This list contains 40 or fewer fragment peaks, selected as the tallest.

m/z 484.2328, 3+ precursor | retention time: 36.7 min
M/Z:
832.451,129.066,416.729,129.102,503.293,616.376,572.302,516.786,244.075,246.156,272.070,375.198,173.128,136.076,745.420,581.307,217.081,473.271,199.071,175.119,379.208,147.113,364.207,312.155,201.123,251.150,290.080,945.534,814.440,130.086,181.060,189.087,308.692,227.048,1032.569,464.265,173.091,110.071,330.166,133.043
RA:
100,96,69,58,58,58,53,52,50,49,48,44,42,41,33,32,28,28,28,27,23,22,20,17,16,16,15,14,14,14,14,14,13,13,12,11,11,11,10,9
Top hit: EC[Carbamidomethyl]ESLSELKEAR, probability 99%
Mods: carbamidomethylation on C2 | Chemical formula: C58H99N17O24S | Bond coverage: 10 of 11 | Neutral mass: 1449.677 Da | Order not shown by the fragments: E1-C2
Fragment ions: immonium C(cam) at 133.04; internal SL-CO at 173.13; y1 at 175.12; internal ES-CO at 189.09; internal ES-H2O at 199.07; internal SL at 201.12; internal ES at 217.08; y2 at 246.16; b2-H2O at 272.07; b2 at 290.08; y5++ at 308.69; internal ESL-H2O at 312.16; internal ESL at 330.17; y6-H2O++ at 364.21; y3 at 375.20; y7++ at 416.73; y8-H2O++ at 464.27; y8++ at 473.27; y4 at 503.29; y9++ at 516.79; y10-H2O++ at 572.30; y10++ at 581.31; y5 at 616.38; y6 at 745.42; y7-H2O at 814.44; y7 at 832.45; y8 at 945.53; y9 at 1032.57

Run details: Sample organism: Homo sapiens. The sample: clinical group: histologically normal; time: adult; material: frontal cortex; extract: basic reversed-phase peptide fractionation; method: basic reversed-phase fractionation, LTQ Orbitrap Elite; fraction: 05. Protease: trypsin. Peptides were fragmented with HCD.